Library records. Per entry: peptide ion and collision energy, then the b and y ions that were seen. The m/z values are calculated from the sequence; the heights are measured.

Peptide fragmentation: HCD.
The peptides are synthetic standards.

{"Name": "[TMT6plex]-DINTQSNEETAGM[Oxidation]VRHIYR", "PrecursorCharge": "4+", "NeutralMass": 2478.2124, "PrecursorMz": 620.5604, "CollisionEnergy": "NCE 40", "mz": [175.119, 294.666, 338.182, 345.197, 372.717, 407.217, 422.251, 451.266, 458.281, 524.279, 559.798, 572.324, 588.325, 610.322, 673.372, 674.843, 712.348, 739.364, 796.386, 801.430, 839.902, 888.462], "intensity": [0.67, 0.02, 0.13, 0.82, 0.02, 0.02, 0.10, 0.08, 0.81, 0.06, 0.09, 1.00, 0.22, 0.14, 0.25, 0.07, 0.04, 0.04, 0.03, 0.10, 0.05, 0.03], "ion": ["y1", "y4^2", "y2", "b1", "y5^2", "y10^3", "y6^2", "y3", "b2", "y8^2", "y9^2", "b3", "y4", "y10^2", "b4", "y11^2", "y18^3", "y12^2", "y13^2", "b5", "y14^2", "b6"]}

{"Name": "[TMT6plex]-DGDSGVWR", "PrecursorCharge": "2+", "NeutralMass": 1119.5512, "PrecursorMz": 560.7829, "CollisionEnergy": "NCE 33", "mz": [175.119, 345.197, 361.198, 402.219, 460.267, 517.246, 604.320, 661.299, 719.347, 760.367, 776.369, 946.447], "intensity": [0.83, 0.28, 0.07, 0.04, 0.01, 1.00, 0.99, 0.30, 0.02, 0.61, 0.23, 0.14], "ion": ["y1", "b1", "y2", "b2", "y3", "b3", "y5", "b5", "y6", "b6", "y7", "b7"]}

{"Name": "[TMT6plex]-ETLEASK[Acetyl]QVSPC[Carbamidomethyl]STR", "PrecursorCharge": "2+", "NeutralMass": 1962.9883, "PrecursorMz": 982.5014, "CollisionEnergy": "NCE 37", "mz": [175.119, 276.167, 359.213, 363.199, 460.260, 573.345, 620.282, 702.387, 707.314, 773.424, 806.383, 860.456, 934.441, 1030.562, 1104.547, 1158.620, 1191.579, 1257.689, 1262.616, 1391.658, 1605.790], "intensity": [0.53, 0.14, 1.00, 0.18, 0.82, 0.49, 0.54, 1.00, 0.44, 0.57, 0.22, 0.47, 0.23, 0.19, 0.13, 0.34, 0.31, 0.19, 0.45, 0.23, 0.12], "ion": ["y1", "y2", "b1", "y3", "b2", "b3", "y5", "b4", "y6", "b5", "y7", "b6", "y8", "b7", "y9", "b8", "y10", "b9", "y11", "y12", "y14"]}

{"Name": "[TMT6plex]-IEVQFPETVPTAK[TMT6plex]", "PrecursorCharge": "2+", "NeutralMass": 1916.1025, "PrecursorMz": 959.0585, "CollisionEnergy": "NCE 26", "mz": [343.254, 376.276, 447.313, 472.297, 536.316, 548.361, 571.365, 645.413, 699.424, 744.482, 845.529, 846.492, 943.545, 974.572, 1071.625, 1173.635, 1218.693, 1272.704, 1346.752, 1445.820, 1541.841, 1574.863], "intensity": [0.20, 0.17, 0.08, 0.30, 0.01, 0.01, 0.32, 1.00, 0.55, 0.10, 0.13, 0.96, 0.02, 0.04, 0.96, 0.13, 0.28, 0.40, 0.18, 0.12, 0.05, 0.11], "ion": ["b1", "y1", "y2", "b2", "y8^2", "y3", "b3", "y4", "b4", "y5", "y6", "b5", "b6", "y7", "y8", "b8", "y9", "b9", "y10", "y11", "b12", "y12"]}

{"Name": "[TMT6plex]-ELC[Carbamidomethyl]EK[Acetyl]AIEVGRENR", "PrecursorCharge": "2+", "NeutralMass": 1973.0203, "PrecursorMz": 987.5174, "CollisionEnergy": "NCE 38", "mz": [175.119, 289.162, 359.213, 418.204, 472.297, 607.336, 631.327, 632.328, 730.395, 761.370, 778.919, 808.415, 843.440, 900.462, 931.476, 972.522, 1002.513, 1043.559, 1115.597, 1244.639, 1343.708], "intensity": [0.36, 0.41, 1.00, 0.12, 0.37, 0.14, 0.11, 0.25, 0.22, 0.39, 0.10, 0.36, 0.10, 0.20, 0.54, 0.08, 0.63, 0.08, 0.23, 0.44, 0.13], "ion": ["y1", "y2", "b1", "y3", "b2", "y10^2", "y5", "b3", "y6", "b4", "b11^2", "y13^2", "b12^2", "b13^2", "b5", "y8", "b6", "y9", "b7", "b8", "b9"]}

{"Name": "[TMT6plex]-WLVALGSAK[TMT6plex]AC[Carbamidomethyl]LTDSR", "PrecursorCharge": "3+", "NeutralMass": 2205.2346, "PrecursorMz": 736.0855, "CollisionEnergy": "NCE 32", "mz": [175.119, 262.151, 416.250, 529.334, 590.321, 625.840, 628.402, 669.356, 692.939, 697.867, 699.439, 728.458, 751.340, 789.927, 808.473, 812.523, 822.377, 839.461, 865.015, 869.545, 896.003, 915.539, 956.577, 973.053, 1016.569, 1394.726], "intensity": [0.05, 0.79, 0.10, 0.10, 0.01, 0.02, 0.09, 0.02, 0.07, 0.06, 0.08, 0.05, 0.01, 0.10, 0.05, 0.05, 0.02, 0.13, 0.05, 0.02, 0.15, 0.03, 0.02, 1.00, 0.06, 0.02], "ion": ["y1", "y2", "b1", "b2", "y8^2", "y9^2", "b3", "y10^2", "b9^2", "y11^2", "b4", "b10^2", "y6", "y13^2", "b11^2", "b5", "y7", "y14^2", "b12^2", "b6", "y15^2", "b13^2", "b7", "b14^2", "b15^2", "y11"]}

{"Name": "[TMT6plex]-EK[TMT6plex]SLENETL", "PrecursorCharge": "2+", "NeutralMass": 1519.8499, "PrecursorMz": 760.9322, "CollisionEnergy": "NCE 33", "mz": [132.102, 233.150, 359.213, 458.797, 523.318, 580.340, 644.861, 695.385, 716.471, 803.503, 916.587, 1045.629, 1159.672, 1162.652, 1288.715], "intensity": [0.02, 0.09, 0.06, 0.11, 0.33, 0.30, 1.00, 0.67, 0.03, 0.03, 0.03, 0.06, 0.03, 0.03, 0.03], "ion": ["y1", "y2", "b1", "b4^2", "b5^2", "b6^2", "b7^2", "b8^2", "b2", "b3", "b4", "b5", "b6", "y8", "b7"]}

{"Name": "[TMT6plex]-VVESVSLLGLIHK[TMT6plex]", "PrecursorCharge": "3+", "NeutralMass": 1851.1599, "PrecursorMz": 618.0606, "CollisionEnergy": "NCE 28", "mz": [257.171, 313.713, 376.276, 398.766, 455.308, 513.335, 557.350, 626.419, 738.953, 796.524, 830.482, 943.566, 1113.672], "intensity": [0.38, 0.25, 0.38, 0.25, 0.12, 1.00, 0.50, 0.38, 0.12, 0.25, 0.25, 0.12, 0.12], "ion": ["y2^2", "y3^2", "y1", "y5^2", "y6^2", "y2", "b3", "y3", "b12^2", "y5", "b6", "b7", "b9"]}